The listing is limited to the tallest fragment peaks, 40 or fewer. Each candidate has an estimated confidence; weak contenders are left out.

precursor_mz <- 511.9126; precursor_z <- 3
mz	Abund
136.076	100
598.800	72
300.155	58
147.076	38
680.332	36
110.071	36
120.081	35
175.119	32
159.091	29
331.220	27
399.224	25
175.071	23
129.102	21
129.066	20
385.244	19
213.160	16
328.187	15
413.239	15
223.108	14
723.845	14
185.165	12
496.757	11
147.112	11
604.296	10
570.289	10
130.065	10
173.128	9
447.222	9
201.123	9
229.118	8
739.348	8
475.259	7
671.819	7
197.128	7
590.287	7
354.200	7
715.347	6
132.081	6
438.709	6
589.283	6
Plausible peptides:
  SSYGFVHYFDRR	99%
Elemental formula: C71H96N20O19
Calculated monoisotopic mass: 1532.7161 Da
Precursor mass error: -0.1 ppm
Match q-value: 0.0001
Measured neutral mass: 1532.716 Da
Annotation: imm H (110.07), imm F (120.08), imm Y (136.08), a2 (147.08), b2 (175.07), y1 (175.12), y2 (331.22), y6-NH3^2+ (438.71), y6^2+ (447.22), y7^2+ (496.76), y8^2+ (570.29), y9-NH3^2+ (590.29), y9^2+ (598.80), y10-NH3^2+ (671.82), y10^2+ (680.33), y11^2+ (723.85), y5-NH3 (739.35)

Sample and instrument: The sample comes from Arabidopsis thaliana. The study asks which proteins are near the Arabidopsis FRIENDLY (FMT) protein during translation, using TurboID proximity labelling. Seedlings expressing Turbo-FMT or the Turbo-YFP control were labelled with biotin, with or without prior cycloheximide to block translation. Biotinylated proteins were purified and identified by LC-MS/MS. Sample details: material: seedlings; time: 8 days growth, 6 h biotin labelling; medium: liquid medium; extract: streptavidin-purified biotinylated proteins, on-bead trypsin digest. Cleaved with trypsin. Mass spectrometer used: Q Exactive Plus.